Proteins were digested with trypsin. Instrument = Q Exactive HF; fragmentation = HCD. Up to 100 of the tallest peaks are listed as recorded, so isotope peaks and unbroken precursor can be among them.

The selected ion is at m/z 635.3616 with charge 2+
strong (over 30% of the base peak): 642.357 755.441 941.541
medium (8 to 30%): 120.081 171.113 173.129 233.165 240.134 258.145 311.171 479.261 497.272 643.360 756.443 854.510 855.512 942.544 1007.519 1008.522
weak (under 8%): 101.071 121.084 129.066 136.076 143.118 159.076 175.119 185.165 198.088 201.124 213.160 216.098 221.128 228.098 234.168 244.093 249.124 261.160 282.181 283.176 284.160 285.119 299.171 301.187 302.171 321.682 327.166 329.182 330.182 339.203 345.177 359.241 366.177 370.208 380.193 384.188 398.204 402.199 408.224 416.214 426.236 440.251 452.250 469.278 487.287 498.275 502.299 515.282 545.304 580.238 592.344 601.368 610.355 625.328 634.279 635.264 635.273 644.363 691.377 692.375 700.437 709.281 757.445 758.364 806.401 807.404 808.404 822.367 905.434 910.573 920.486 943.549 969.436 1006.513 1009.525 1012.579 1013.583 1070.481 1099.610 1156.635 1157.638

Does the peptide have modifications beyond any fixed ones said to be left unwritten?
No modifications to list.

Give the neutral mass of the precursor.
1268.709 Da. Working: subtract the proton mass 1.00728 from the m/z, then multiply by 2.

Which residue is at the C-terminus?
Residue: arginine (R).

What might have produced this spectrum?
LGSASVLPGEIAR
P(correct): 99%
Alternative assignments: nothing close

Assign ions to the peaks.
[(143.12, "a2"), (159.08, "int SA"), (171.11, "b2"), (175.12, "y1"), (185.17, "int VL-CO"), (198.09, "int GSA-H2O"), (213.16, "int VL"), (216.10, "int GSA"), (240.13, "b3-H2O"), (258.15, "b3"), (301.19, "a4"), (311.17, "b4-H2O"), (321.68, "y6 2+"), (329.18, "b4"), (330.18, "b4 iso1"), (345.18, "int SASV"), (359.24, "y3"), (398.20, "b5-H2O"), (416.21, "b5"), (487.29, "a6"), (497.27, "b6-H2O"), (498.28, "b6-H2O iso1"), (515.28, "b6"), (545.30, "y5"), (610.36, "b7-H2O"), (625.33, "y6-NH3"), (642.36, "y6"), (643.36, "y6 iso1"), (644.36, "y6 iso2"), (755.44, "y7"), (756.44, "y7 iso1"), (757.45, "y7 iso2"), (854.51, "y8"), (855.51, "y8 iso1"), (941.54, "y9"), (942.54, "y9 iso1"), (943.55, "y9 iso2"), (1012.58, "y10"), (1013.58, "y10 iso1"), (1099.61, "y11"), (1156.64, "y12"), (1157.64, "y12 iso1")]
Further peaks fit a co-eluting peptide: GADDPIVVAGNIK (2+, m/z 634.85): b2 129.07, b3 244.09, y5 502.30, y6 601.37, y7 700.44, y9 910.57